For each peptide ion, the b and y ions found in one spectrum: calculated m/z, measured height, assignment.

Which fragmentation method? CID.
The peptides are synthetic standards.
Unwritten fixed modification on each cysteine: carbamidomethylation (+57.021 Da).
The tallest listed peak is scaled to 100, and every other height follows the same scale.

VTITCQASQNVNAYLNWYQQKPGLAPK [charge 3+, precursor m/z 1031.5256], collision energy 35
415.2551   3 (b4)
483.7902   1 (y9++)
565.3218   4 (y10++)
575.2858   2 (b5)
582.3610   8 (y6)
658.3615   6 (y11++)
703.3444   5 (b6)
710.4559   4 (y7)
715.3830   6 (y12++)
771.9250   5 (y13++)
774.3815   8 (b7)
838.5145   1 (y8)
853.4567   10 (y14++)
861.4135   2 (b8)
888.9752   6 (y15++)
945.9967   29 (y16++)
966.5731   3 (y9)
989.4720   6 (b9)
995.5309   22 (y17++)
1052.5524   37 (y18++)
1103.5150   4 (b10)
1116.5817   28 (y19++)
1129.6365   4 (y10)
1160.0977   100 (y20++)
1195.6162   93 (y21++)
1202.5834   8 (b11)
1259.6455   48 (y22++)
1304.6343   3 (b22++)
1315.7157   2 (y11)
1316.6263   1 (b12)
1339.6609   53 (y23++)
1387.6635   2 (b13)
1390.1847   19 (y24++)
1425.2056   1 (b25++)
1429.7587   2 (y12)
1446.7267   9 (y25++)
1550.7268   3 (b14)
1663.8108   1 (b15)

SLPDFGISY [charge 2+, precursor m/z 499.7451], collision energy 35
182.0812   33 (y1)
201.1234   10 (b2)
269.1132   73 (y2)
298.1761   3 (b3)
382.1973   8 (y3)
413.2031   9 (b4)
439.2187   44 (y4)
560.2715   53 (b5)
586.2871   14 (y5)
617.2930   9 (b6)
701.3141   4 (y6)
730.3770   100 (b7)
798.3668   25 (y7)
817.4091   41 (b8)

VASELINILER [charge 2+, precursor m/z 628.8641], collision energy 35
258.1448   3 (b3)
304.1616   44 (y2)
387.1874   6 (b4)
417.2456   37 (y3)
435.7740   1 (y7++)
500.2715   32 (b5)
530.3297   17 (y4)
543.8113   33 (y9++)
579.3299   4 (y10++)
613.3555   44 (b6)
644.3726   100 (y5)
727.3985   7 (b7)
757.4567   86 (y6)
840.4825   22 (b8)
870.5407   36 (y7)
953.5666   36 (b9)
999.5833   9 (y8)
1082.6093   12 (b10)
1086.6154   34 (y9)
1157.6525   2 (y10)

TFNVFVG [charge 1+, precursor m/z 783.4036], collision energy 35
249.1234   1 (b2)
363.1663   6 (b3)
462.2347   18 (b4)
535.2875   2 (y5)
609.3031   43 (b5)
708.3715   100 (b6)

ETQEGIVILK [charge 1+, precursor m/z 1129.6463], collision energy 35
359.1561   11 (b3)
373.2809   18 (y3)
472.3493   65 (y4)
488.1987   6 (b4)
545.2202   8 (b5)
585.4334   5 (y5)
642.4549   80 (y6)
658.3043   43 (b6)
757.3727   89 (b7)
771.4974   51 (y7)
870.4567   100 (b8)
899.5560   16 (y8)
983.5408   50 (b9)
1000.6037   26 (y9)

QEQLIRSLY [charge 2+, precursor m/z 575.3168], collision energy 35
182.0812   26 (y1)
258.1085   11 (b2)
295.1652   11 (y2)
382.1973   5 (y3)
386.1670   5 (b3)
428.2378   16 (b7++)
484.7798   100 (b8++)
499.2511   11 (b4)
538.2984   100 (y4)
612.3351   11 (b5)
651.3824   42 (y5)
764.4665   16 (y6)
768.4363   11 (b6)
855.4683   16 (b7)
892.5251   16 (y7)
968.5524   32 (b8)